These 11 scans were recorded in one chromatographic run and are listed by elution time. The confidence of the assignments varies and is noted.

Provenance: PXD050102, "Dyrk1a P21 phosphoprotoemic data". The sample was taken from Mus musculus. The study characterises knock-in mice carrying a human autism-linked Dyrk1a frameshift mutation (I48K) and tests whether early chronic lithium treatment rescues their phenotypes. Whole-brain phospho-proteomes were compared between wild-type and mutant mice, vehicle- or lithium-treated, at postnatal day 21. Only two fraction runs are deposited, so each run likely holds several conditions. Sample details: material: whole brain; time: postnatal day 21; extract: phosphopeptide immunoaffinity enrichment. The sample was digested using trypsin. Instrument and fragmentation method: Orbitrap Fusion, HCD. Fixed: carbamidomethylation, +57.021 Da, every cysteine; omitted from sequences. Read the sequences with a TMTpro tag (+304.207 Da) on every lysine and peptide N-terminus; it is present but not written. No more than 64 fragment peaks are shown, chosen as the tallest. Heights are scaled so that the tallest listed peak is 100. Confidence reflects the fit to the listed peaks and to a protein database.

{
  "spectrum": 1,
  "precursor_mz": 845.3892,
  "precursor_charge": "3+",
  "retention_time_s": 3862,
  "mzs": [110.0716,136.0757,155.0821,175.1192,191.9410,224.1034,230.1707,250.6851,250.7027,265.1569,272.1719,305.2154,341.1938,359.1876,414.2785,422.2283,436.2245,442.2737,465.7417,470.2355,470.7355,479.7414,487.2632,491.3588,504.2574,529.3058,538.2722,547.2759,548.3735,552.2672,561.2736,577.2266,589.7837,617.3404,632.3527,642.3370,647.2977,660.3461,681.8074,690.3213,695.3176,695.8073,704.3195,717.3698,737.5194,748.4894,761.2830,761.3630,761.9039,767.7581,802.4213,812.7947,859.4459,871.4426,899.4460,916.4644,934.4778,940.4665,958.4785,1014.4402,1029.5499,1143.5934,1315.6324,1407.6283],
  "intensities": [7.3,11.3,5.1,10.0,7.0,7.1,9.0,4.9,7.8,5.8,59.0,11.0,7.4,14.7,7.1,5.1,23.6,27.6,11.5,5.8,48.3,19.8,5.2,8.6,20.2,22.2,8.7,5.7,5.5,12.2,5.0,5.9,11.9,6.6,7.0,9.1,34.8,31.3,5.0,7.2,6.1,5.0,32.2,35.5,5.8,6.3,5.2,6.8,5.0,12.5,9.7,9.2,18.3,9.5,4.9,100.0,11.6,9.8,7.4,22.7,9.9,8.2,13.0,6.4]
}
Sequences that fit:
#1 HSMGPGSYGDNIGGGQIYS[+79.9663]PR: 99%
Matched intensity: 81%
Matched peaks:
y1	175.1192
y2	272.1719
y9	1014.4402
b1	442.2737
b2	529.3058
b2²⁺	265.1569
b3	660.3461
b4	717.3698
b4²⁺	359.1876
b6	871.4426
b6²⁺	436.2245
b7	958.4785
b7²⁺	479.7414
b8²⁺	561.2736
b9²⁺	589.7837
b10²⁺	647.2977
b11	1407.6283
b11²⁺	704.3195
y3-H3PO4	341.1938
y4-H3PO4	504.2574
y5-H3PO4	617.3404
y7-H3PO4	802.4213
y8-H3PO4	859.4459
y9-H3PO4	916.4644
y10-H3PO4	1029.5499
y11-H3PO4	1143.5934
y13-H3PO4	1315.6324
b3-H2O	642.3370
b7-H2O	940.4665
b7-H2O²⁺	470.7355
b8-H2O²⁺	552.2672
b11-H2O²⁺	695.3176
b11-NH3²⁺	695.8073
a1	414.2785
a3	632.3527
internal GP	155.0821
internal PGSYGD	577.2266
imm(H)	110.0716
imm(Y)	136.0757
intact tag	305.2154

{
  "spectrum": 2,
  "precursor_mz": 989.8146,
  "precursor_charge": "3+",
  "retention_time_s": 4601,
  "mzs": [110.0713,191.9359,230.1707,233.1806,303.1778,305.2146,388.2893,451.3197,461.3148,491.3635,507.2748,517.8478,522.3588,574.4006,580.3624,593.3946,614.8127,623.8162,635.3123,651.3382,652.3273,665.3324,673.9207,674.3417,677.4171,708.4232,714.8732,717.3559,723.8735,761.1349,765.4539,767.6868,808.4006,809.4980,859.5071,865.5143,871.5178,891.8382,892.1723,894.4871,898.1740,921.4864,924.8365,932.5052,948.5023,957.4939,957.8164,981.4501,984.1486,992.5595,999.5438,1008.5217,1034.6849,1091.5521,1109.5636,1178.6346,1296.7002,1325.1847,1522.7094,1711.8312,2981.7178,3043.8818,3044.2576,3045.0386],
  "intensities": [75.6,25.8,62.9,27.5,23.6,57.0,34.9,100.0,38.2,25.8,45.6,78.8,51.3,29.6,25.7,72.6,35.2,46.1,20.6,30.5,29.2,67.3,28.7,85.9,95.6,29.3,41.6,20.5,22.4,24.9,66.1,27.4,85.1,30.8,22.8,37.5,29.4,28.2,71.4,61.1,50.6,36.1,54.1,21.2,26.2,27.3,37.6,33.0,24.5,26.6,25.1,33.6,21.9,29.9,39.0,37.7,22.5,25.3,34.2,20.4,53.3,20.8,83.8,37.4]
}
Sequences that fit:
#1 SDVSDISTHTVTY[+79.9663]GNIEGNAAK: 80%
#2 SDVSDISTHTVT[+79.9663]YGNIEGNAAK: 5%
Matched peaks, assuming the first:
y1	451.3197
y2	522.3588
y3	593.3946
b2	507.2748
b5	808.4006
b6	921.4864
b7	1008.5217
b8	1109.5636
b9²⁺	623.8162
b10²⁺	674.3417
b11²⁺	723.8735
b15²⁺	981.4501
b8-H2O	1091.5521
b9-H2O²⁺	614.8127
b10-H2O²⁺	665.3324
b11-H2O²⁺	714.8732
prec-NH3³⁺	984.1486
imm(H)	110.0713
intact tag	305.2146

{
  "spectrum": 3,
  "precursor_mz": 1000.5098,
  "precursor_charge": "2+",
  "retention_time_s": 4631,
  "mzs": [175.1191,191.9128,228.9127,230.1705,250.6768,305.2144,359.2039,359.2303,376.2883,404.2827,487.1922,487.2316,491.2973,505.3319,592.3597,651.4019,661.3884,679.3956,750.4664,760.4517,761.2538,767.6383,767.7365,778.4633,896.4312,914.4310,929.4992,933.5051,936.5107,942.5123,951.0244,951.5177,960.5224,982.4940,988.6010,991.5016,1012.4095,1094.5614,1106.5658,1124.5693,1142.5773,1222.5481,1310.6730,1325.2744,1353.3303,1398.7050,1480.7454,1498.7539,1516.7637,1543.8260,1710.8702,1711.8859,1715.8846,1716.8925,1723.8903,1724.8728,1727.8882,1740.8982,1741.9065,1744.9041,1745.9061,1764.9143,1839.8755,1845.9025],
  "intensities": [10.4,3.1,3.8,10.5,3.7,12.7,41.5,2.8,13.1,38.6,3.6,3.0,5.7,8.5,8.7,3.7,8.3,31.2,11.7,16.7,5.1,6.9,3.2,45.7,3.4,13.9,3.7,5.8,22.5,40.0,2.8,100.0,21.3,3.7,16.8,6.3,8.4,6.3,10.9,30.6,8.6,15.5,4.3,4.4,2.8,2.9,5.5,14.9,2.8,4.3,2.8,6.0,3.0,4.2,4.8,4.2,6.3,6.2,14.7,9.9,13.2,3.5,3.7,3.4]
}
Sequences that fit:
#1 VTSSVPLPSGGTSS[+79.9663]PSR: 85%
#2 VTSSVPLPS[+79.9663]GGTSSPSR: 5%
#3 VTSSVPLPSGGTS[+79.9663]SPSR: 5%
Matched intensity: 62%
Matched peaks, assuming the first:
y1	175.1191
y3	359.2039
y10	1012.4095
y12	1222.5481
b1	404.2827
b2	505.3319
b3	592.3597
b4	679.3956
b5	778.4633
b7	988.6010
y10-H3PO4	914.4310
y12-H3PO4	1124.5693
y14-H3PO4	1310.6730
y16-H3PO4	1498.7539
b4-H2O	661.3884
b5-H2O	760.4517
b14-H3PO4	1543.8260
a1	376.2883
a4	651.4019
a5	750.4664
prec-H3PO4²⁺	951.5177
prec-H2O²⁺	991.5016
intact tag	305.2144

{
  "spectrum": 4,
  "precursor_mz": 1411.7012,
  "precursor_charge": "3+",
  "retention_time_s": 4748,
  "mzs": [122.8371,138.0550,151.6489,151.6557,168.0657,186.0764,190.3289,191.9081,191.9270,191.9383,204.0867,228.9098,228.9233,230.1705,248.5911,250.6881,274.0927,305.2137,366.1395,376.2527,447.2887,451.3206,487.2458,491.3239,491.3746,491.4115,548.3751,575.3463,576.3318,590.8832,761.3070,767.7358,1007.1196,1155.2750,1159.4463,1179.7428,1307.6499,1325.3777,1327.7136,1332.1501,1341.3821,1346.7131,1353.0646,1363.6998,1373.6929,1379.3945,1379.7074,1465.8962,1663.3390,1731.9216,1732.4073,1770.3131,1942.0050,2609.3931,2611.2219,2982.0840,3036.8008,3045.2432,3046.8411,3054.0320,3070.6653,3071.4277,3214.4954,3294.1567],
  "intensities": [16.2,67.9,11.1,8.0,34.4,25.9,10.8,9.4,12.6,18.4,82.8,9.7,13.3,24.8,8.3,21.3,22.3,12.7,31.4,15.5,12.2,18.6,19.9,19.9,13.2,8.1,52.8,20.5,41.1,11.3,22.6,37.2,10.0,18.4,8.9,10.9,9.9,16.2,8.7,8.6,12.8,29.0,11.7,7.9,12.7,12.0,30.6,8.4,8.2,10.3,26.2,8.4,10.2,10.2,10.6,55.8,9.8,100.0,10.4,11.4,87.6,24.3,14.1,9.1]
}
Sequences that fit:
#1 AAQPPT[+79.9663]ETAES[+79.9663]SQAEEEKDAVDEAKPK: 30%
#2 AAQPPT[+79.9663]ETAESS[+79.9663]QAEEEKDAVDEAKPK: 25%
#3 AAQPPT[+79.9663]ET[+79.9663]AESSQAEEEKDAVDEAKPK: 20%
#4 AAQPPTET[+79.9663]AES[+79.9663]SQAEEEKDAVDEAKPK: 5%
Matched peaks, assuming the first:
y1	451.3206
y2	548.3751
y5²⁺	590.8832
y8	1465.8962
y10²⁺	1007.1196
b1	376.2527
b2	447.2887
b3	575.3463
intact tag	305.2137

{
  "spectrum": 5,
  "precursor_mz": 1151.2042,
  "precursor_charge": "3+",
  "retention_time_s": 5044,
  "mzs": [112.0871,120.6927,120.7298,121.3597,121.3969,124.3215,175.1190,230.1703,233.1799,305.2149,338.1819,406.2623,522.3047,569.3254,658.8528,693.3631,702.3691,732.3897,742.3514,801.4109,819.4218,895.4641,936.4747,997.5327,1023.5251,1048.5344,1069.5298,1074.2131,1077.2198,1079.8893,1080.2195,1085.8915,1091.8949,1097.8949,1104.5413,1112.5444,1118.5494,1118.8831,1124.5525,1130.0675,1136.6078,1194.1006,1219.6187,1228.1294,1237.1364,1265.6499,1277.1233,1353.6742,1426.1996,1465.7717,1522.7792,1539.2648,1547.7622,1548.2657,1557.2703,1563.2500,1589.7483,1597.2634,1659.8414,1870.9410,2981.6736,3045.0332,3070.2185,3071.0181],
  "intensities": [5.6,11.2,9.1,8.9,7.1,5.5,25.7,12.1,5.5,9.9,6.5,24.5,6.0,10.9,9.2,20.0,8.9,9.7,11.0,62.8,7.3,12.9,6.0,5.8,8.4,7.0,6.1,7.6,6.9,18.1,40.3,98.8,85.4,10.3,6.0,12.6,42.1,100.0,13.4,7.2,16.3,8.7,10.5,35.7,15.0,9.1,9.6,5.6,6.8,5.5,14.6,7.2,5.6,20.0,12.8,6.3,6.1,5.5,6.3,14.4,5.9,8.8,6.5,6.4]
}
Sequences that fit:
#1 TYYS[+79.9663]PVYRS[+79.9663]PNHGTVELQGSQTALYR: 99%
Matched intensity: 47%
Matched peaks:
y1	175.1190
y2	338.1819
y4	522.3047
y8	895.4641
y9	1023.5251
y10	1136.6078
y11	1265.6499
y13	1465.7717
y14	1522.7792
y15	1659.8414
y17	1870.9410
y22²⁺	1277.1233
b1	406.2623
b2	569.3254
b3	732.3897
y19-H3PO4²⁺	1048.5344
y20-H3PO4²⁺	1130.0675
y22-H3PO4²⁺	1228.1294
b4-H3PO4	801.4109
b6-H3PO4	997.5327
b8-H3PO4²⁺	658.8528
b9-H3PO4²⁺	742.3514
prec-H3PO4³⁺	1118.5494
imm(R-NH3)	112.0871
intact tag	305.2149
prec-H3PO4³⁺ M+1	1118.8831

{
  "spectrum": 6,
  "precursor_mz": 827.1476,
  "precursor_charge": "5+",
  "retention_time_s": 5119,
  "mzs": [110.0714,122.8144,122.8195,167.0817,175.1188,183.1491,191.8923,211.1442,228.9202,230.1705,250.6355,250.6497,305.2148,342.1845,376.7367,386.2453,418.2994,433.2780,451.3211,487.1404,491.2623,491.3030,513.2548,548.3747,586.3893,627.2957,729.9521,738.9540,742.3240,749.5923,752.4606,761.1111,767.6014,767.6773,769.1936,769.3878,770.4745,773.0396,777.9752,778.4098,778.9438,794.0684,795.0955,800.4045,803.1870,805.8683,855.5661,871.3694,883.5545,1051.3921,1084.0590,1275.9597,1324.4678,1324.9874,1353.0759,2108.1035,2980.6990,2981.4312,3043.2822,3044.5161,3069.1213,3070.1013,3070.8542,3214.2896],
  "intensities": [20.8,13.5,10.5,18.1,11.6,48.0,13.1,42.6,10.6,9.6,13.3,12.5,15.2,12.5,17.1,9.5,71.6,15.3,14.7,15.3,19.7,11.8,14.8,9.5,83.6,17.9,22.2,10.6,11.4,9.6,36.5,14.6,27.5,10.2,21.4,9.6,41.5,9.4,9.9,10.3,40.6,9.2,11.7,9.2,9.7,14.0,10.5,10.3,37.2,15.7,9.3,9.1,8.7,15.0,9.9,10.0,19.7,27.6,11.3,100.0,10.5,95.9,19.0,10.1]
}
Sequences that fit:
#1 LPAPSLPLMMEGNGNGHEHCS[+79.9663]DCENEEDNSHNR: 90%
Matched intensity: 31%
Matched peaks:
y1	175.1188
y4	513.2548
y5	627.2957
y6	742.3240
y7	871.3694
y22²⁺	1324.4678
b1	418.2994
b3	586.3893
b5	770.4745
b6	883.5545
b5-H2O	752.4606
a6	855.5661
internal PLM	342.1845
imm(H)	110.0714
intact tag	305.2148

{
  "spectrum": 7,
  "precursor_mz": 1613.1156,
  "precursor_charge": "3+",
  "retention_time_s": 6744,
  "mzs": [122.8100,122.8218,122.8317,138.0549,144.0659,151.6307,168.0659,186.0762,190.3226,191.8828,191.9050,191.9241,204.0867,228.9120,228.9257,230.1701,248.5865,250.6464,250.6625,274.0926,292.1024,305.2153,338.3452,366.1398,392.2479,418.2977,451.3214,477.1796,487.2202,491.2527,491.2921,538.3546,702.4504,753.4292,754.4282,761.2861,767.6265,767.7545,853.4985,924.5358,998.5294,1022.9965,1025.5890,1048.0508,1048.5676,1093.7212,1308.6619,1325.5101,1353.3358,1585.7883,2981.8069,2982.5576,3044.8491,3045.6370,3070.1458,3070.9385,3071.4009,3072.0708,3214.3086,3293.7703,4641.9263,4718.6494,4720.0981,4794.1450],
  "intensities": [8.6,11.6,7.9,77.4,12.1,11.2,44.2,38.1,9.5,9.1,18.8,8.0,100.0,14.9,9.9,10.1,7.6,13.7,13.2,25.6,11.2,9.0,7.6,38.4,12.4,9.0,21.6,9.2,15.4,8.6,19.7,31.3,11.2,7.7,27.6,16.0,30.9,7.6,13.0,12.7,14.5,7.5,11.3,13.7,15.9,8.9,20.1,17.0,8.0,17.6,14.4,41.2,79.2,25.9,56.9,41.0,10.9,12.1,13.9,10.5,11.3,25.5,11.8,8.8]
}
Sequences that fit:
#1 SVGKLSQTASEDS[+79.9663]DVFGEADAIQNNGTSAEDTAVTDSK: 40%
#2 SVGKLSQTAS[+79.9663]EDSDVFGEADAIQNNGTSAEDTAVTDSK: 25%
#3 SVGKLS[+79.9663]QTASEDSDVFGEADAIQNNGTSAEDTAVTDSK: 15%
#4 SVGKLSQT[+79.9663]ASEDSDVFGEADAIQNNGTSAEDTAVTDSK: 10%
Matched peaks, assuming the first:
y1	451.3214
y2	538.3546
y4	754.4282
y5	853.4985
y6	924.5358
y7	1025.5890
y13	1585.7883
b1	392.2479
b5	1093.7212
b14-H3PO4²⁺	998.5294
intact tag	305.2153

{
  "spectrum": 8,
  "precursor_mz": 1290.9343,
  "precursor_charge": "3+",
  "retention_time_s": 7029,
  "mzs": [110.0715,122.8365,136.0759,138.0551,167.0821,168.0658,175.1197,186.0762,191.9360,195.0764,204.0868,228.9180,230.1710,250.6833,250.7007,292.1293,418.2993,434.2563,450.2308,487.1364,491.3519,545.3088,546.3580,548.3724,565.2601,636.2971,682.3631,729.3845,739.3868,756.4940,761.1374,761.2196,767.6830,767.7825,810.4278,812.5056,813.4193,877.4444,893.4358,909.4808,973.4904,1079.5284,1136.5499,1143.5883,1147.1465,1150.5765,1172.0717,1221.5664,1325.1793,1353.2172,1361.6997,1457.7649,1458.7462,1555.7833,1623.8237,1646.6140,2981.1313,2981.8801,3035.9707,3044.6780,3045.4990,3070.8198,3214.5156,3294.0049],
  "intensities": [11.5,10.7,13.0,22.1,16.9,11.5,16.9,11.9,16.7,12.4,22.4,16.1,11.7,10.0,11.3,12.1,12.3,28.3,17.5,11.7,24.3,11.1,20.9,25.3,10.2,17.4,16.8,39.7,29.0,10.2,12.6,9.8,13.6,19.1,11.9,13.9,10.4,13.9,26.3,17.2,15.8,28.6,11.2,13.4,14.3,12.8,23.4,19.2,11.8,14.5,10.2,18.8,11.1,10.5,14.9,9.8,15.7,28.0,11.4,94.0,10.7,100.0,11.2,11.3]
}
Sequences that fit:
#1 EPM[+15.9949]AQQDSGQNTSVQPMPS[+79.9663]PPLASVASVADSSTR: 80%
#2 EPM[+15.9949]AQQDS[+79.9663]GQNTSVQPMPSPPLASVASVADSSTR: 5%
Matched peaks, assuming the first:
y1	175.1197
y4	450.2308
y5	565.2601
y6	636.2971
y9	893.4358
y11	1079.5284
y12	1150.5765
y15	1457.7649
y15²⁺	729.3845
b1	434.2563
b5	877.4444

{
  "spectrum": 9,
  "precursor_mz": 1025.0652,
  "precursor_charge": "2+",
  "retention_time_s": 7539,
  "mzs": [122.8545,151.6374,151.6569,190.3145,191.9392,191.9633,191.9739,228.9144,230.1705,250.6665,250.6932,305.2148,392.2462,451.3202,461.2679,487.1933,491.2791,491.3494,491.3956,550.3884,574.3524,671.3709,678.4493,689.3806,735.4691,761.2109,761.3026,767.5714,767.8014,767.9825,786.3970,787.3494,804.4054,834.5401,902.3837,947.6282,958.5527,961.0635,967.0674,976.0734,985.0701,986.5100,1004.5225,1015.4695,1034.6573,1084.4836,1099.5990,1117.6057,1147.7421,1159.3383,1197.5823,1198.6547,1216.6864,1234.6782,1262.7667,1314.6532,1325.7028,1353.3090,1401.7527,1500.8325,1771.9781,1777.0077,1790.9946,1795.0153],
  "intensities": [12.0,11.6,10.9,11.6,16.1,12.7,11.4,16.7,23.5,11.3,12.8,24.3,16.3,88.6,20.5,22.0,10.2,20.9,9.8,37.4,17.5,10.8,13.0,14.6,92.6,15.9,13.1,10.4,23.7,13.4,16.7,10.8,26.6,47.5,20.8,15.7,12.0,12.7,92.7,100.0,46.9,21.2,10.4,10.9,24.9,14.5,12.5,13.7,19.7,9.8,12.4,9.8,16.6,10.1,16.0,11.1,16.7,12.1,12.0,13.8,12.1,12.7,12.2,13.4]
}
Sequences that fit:
#1 SS[+79.9663]LDDLSIVGQVK: 98%
Matched intensity: 54%
Matched peaks:
y1	451.3202
y2	550.3884
y3	678.4493
y4	735.4691
y5	834.5401
y6	947.6282
y7	1034.6573
y8	1147.7421
y9	1262.7667
b1	392.2462
b4	787.3494
b5	902.3837
b6	1015.4695
b9	1314.6532
b2-H3PO4	461.2679
b3-H3PO4	574.3524
b4-H3PO4	689.3806
b5-H3PO4	804.4054
b7-H3PO4	1004.5225
b7-H2O	1084.4836
b8-H3PO4	1117.6057
b8-H2O	1197.5823
b9-H3PO4	1216.6864
b11-H3PO4	1401.7527
b12-H3PO4	1500.8325
prec-H3PO4²⁺	976.0734
intact tag	305.2148

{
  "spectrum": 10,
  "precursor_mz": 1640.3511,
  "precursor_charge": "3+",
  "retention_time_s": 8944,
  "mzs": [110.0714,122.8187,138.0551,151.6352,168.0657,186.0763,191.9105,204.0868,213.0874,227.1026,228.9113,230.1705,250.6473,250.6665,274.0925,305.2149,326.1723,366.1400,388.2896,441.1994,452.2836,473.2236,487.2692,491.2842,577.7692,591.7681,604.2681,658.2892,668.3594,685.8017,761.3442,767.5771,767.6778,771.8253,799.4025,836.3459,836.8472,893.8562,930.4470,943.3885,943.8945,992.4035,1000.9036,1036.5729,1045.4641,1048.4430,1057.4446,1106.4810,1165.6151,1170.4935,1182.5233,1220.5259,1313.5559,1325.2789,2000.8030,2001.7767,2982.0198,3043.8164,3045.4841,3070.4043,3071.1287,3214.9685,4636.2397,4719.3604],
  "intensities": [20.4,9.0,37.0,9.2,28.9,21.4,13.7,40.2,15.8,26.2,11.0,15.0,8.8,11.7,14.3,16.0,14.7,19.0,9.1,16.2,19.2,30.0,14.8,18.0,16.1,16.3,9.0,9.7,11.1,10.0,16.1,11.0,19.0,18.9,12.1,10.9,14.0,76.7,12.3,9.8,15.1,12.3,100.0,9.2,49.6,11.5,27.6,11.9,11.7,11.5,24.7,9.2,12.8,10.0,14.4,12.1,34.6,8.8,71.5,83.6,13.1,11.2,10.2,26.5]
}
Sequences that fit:
#1 FSEMMDHMGGDEDVDLPEVDGADDDSQDS[+79.9663]DDEKMPDLE: 50%
#2 FSEMMDHMGGDEDVDLPEVDGADDDS[+79.9663]QDSDDEKMPDLE: 40%
Matched peaks, assuming the first:
y4	473.2236
y5	604.2681
y6	1036.5729
y7	1165.6151
b1	452.2836
b3	668.3594
b4	799.4025
b5	930.4470
b6	1045.4641
b7	1182.5233
b7²⁺	591.7681
b8	1313.5559
b9²⁺	685.8017
b11²⁺	771.8253
b12²⁺	836.3459
b13²⁺	893.8562
b14²⁺	943.3885
b15	2000.8030
b15²⁺	1000.9036
b16²⁺	1057.4446
b18²⁺	1170.4935
b16-H2O²⁺	1048.4430
internal PD	213.0874
internal PE	227.1026
internal DLP	326.1723
internal PEVD	441.1994
imm(H)	110.0714
intact tag	305.2149
b12²⁺ M+1	836.8472
b14²⁺ M+1	943.8945

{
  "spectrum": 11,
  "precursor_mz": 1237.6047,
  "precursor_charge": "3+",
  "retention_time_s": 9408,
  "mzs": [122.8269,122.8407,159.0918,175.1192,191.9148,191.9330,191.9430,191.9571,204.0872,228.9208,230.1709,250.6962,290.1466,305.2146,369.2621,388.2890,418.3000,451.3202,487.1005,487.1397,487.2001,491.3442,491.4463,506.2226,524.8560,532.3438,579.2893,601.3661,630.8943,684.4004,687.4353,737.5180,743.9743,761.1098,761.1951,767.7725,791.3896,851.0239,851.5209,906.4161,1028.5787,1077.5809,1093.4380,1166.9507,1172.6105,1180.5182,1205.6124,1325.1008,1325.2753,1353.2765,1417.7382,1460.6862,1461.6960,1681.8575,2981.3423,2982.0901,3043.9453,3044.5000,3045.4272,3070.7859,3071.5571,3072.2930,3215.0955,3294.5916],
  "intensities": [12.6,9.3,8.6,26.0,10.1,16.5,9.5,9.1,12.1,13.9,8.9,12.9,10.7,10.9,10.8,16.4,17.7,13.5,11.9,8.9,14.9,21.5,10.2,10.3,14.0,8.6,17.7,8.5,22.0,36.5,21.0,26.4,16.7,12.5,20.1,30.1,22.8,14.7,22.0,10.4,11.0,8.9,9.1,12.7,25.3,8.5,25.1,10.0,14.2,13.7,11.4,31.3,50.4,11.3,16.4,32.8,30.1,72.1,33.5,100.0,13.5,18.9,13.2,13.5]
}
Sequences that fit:
#1 LNS[+79.9663]T[+79.9663]PDADWLQLKPLAGTDDSVVSEDR: 90%
Matched intensity: 19%
Matched peaks:
y1	175.1192
y2	290.1466
y4	506.2226
y7	791.3896
y8	906.4161
y14	1460.6862
b1	418.3000
b2	532.3438
b3-H3PO4	601.3661
b8-H3PO4	1180.5182
imm(W)	159.0918
intact tag	305.2146
y14 M+1	1461.6960